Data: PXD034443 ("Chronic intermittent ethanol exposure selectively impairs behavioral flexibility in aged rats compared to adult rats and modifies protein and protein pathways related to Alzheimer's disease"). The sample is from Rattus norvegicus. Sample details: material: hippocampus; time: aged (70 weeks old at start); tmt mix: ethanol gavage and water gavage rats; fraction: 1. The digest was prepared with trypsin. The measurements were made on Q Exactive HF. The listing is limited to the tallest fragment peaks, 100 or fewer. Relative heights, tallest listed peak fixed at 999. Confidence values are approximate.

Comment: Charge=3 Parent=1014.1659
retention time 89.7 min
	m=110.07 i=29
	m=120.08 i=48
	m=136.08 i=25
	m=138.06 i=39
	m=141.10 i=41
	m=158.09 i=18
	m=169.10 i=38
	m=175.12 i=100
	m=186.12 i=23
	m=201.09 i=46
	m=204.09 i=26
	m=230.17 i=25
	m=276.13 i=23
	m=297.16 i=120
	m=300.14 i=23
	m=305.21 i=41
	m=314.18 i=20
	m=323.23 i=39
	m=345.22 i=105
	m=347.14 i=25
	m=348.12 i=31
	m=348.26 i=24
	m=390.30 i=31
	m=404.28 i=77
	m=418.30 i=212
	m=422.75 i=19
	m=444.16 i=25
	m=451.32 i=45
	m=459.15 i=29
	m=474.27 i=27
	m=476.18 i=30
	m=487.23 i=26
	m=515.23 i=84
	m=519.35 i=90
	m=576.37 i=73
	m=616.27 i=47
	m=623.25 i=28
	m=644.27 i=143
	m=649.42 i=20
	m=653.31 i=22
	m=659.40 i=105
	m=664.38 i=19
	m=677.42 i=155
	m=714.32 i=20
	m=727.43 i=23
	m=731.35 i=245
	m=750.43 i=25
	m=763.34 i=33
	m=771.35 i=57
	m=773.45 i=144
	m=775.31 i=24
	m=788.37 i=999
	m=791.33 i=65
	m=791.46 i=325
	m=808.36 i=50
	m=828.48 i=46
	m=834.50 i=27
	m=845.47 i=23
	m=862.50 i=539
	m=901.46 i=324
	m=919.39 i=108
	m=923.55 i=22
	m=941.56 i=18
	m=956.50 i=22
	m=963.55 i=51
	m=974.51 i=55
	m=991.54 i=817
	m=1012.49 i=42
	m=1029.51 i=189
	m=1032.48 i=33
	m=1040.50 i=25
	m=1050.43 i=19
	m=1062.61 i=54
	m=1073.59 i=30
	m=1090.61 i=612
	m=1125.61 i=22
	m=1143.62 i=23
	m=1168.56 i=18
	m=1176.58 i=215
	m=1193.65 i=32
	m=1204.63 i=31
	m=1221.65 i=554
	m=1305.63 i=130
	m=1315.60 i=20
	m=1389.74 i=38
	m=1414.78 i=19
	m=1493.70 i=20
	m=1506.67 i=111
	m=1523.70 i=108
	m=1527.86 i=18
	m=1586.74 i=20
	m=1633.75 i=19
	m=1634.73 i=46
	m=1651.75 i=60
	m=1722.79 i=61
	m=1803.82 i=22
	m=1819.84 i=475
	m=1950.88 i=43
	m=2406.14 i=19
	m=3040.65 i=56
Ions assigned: 175.12 = y1 +R, 345.22 = y3 +GI, 474.27 = y4 +E, 731.35 = y6 +PC(+57.02), 788.37 = y7 +G, 901.46 = y8 +I, 1029.51 = y9 +Q, 1176.58 = y10 +F, 1305.63 = y11 +E, 653.31 = y11²⁺, 1523.70 = y12 +W(+31.99), 1651.75 = y13 +Q, 1722.79 = y14 +A, 1819.84 = y15 +P, 1950.88 = y16 +M, 418.30 = b1 +(+304.21)-I, 519.35 = b2 +T, 576.37 = b3 +G, 677.42 = b4 +T, 791.46 = b5 +N, 862.50 = b6 +A, 991.54 = b7 +E, 1090.61 = b8 +V, 1221.65 = b9 +M, 1389.74 = b11 +PA, 158.09 = y1-NH3, 714.32 = y6-NH3, 771.35 = y7-NH3, 1012.49 = y9-NH3, 1506.67 = y12-NH3, 1633.75 = y13-H2O, 1634.73 = y13-NH3, 659.40 = b4-H2O, 773.45 = b5-H2O, 845.47 = b6-NH3, 974.51 = b7-NH3, 1073.59 = b8-NH3, 1204.63 = b9-NH3, 390.30 = a1, 649.42 = a4, 834.50 = a6, 963.55 = a7, 1062.61 = a8, 1193.65 = a9, 141.10 = internal-PA-CO, 169.10 = internal-PA, 201.09 = internal-AE, 276.13 = internal-FQ, 297.16 = internal-PAQ, 300.14 = internal-MPA, 347.14 = internal-QW(+31.99), 348.12 = internal-W(+31.99)E, 444.16 = internal-GPC(+57.02)E, 476.18 = internal-QW(+31.99)E, 515.23 = internal-PAQW(+31.99), 623.25 = internal-QW(+31.99)EF, 644.27 = internal-PAQW(+31.99)E, 791.33 = internal-PAQW(+31.99)EF, 120.08 = imm. F, 305.21 = cleaved tag
Best candidate: (+304.21)-ITGTNAEVMPAQW(+31.99)EFQIGPC(+57.02)EGIR (90%)
Molecular formula: C126[13C]7H207N33[15N]2O42S2 | Calculated monoisotopic mass: 3039.4755 Da | Precursor error: +0.1 ppm | Cleavages seen: 21 of 23 | From protein: Glutamine synthetase (Glul, P09606) | Protein positions: 190-213 | Taxon: Rattus norvegicus | Measured neutral mass: 3039.476 Da | Order not shown by the fragments: P19-C20, G22-I23